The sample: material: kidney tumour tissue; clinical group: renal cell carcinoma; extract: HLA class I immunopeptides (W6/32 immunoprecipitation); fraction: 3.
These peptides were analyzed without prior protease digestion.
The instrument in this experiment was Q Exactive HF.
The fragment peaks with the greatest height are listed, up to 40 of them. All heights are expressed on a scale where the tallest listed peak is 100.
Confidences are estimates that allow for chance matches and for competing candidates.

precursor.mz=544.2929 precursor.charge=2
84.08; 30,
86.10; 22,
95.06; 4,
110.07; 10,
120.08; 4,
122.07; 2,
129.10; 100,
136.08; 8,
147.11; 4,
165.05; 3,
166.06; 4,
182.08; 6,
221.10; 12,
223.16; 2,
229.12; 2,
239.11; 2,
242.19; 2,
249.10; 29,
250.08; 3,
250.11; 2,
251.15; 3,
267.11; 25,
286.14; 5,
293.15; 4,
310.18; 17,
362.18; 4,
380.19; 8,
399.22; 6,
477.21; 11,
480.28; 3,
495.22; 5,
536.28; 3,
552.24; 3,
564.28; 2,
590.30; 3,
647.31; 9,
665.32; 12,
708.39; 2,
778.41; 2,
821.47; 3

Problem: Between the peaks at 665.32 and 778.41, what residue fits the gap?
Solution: The match is leucine or isoleucine (L/I): gap 113.09, residue mass 113.08.

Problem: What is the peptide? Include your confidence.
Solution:
1. EHIDLGIKY | 99%

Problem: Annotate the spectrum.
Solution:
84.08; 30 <imm(K-NH3)>,
86.10; 22 <imm(L/I)>,
95.06; 4 <unknown>,
110.07; 10 <imm(H)>,
120.08; 4 <unknown>,
122.07; 2 <unknown>,
129.10; 100 <unknown>,
136.08; 8 <imm(Y)>,
147.11; 4 <unknown>,
165.05; 3 <unknown>,
166.06; 4 <unknown>,
182.08; 6 <y1>,
221.10; 12 <unknown>,
223.16; 2 <int(HI-CO)>,
229.12; 2 <int(ID)>,
239.11; 2 <a2>,
242.19; 2 <int(IK)>,
249.10; 29 <b2-H2O>,
250.08; 3 <unknown>,
250.11; 2 <unknown>,
251.15; 3 <int(HI)>,
267.11; 25 <b2>,
286.14; 5 <int(DLG)>,
293.15; 4 <y2-NH3>,
310.18; 17 <y2>,
362.18; 4 <b3-H2O>,
380.19; 8 <b3>,
399.22; 6 <int(IDLG)>,
477.21; 11 <b4-H2O>,
480.28; 3 <y4>,
495.22; 5 <b4>,
536.28; 3 <unknown>,
552.24; 3 <unknown>,
564.28; 2 <unknown>,
590.30; 3 <b5-H2O>,
647.31; 9 <b6-H2O>,
665.32; 12 <b6>,
708.39; 2 <y6>,
778.41; 2 <b7>,
821.47; 3 <y7>

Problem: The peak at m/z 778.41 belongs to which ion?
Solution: m/z 778.41: b7, the first 7 residues (EHIDLGI), charge 1+.

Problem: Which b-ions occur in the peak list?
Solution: b2, b3, b4, b6 and b7.

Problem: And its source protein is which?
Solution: Large ribosomal subunit protein uL5 (RPL11, P62913), residues 111 to 119.

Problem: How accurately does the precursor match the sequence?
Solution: theoretical_mz=544.2928; error=+0.3 ppm.